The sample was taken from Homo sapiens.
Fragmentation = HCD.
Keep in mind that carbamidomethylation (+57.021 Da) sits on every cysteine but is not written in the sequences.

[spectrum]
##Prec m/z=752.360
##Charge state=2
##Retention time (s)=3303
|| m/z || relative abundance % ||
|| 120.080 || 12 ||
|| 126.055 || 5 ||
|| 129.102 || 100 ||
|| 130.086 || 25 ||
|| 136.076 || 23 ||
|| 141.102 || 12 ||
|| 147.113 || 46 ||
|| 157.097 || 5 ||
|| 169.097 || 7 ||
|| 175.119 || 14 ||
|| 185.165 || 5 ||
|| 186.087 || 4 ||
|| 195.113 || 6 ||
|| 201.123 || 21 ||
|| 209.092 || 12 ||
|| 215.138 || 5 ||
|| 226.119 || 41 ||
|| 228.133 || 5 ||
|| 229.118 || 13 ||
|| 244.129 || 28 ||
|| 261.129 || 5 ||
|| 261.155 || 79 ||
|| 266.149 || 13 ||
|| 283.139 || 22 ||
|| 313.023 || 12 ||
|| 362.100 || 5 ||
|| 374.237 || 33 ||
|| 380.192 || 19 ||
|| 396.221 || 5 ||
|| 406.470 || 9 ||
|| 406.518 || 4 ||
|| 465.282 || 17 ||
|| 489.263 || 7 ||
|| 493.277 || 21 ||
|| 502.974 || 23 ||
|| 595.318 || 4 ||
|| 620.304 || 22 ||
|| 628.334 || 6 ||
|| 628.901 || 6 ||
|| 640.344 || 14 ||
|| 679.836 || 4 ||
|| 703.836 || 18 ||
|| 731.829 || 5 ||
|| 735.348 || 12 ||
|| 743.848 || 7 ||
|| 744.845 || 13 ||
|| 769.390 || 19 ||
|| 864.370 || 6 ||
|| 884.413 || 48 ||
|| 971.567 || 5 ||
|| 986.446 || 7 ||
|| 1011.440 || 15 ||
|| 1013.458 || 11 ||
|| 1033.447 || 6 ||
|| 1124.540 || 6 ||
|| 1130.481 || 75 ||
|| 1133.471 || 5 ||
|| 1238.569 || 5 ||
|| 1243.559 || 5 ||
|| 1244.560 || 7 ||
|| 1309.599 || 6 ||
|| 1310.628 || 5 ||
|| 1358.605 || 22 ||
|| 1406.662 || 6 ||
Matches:
* PPANLFEDMDLNK (99%)
Mods: none; Elemental formula: C66H102N16O22S; Matched intensity: 75%; Bond coverage: 12 of 12; Species: Homo sapiens; Stretches of unproven order: none
Explained peaks: 147.11: y1 | 261.16: y2 | 374.24: y3 | 489.26: y4 | 620.30: y5 | 735.35: y6 | 864.37: y7 | 1011.44: y8 | 1124.54: y9 | 1238.57: y10 | 1309.60: y11 | 1406.66: y12 | 703.84: y12²⁺ | 195.11: b2 | 266.15: b3 | 380.19: b4 | 493.28: b5 | 640.34: b6 | 769.39: b7 | 884.41: b8 | 1130.48: b10 | 1243.56: b11 | 129.10: y1-H2O | 130.09: y1-NH3 | 244.13: y2-NH3 | 465.28: a5 | 743.85: parent-NH3²⁺ | 141.10: internal PA-CO | 169.10: internal PA | 186.09: internal AN | 201.12: internal DL-CO | 228.13: internal NL | 229.12: internal DL | 283.14: internal PAN | 362.10: internal DMD | 396.22: internal PANL | 120.08: immonium F | 1244.56: b11+i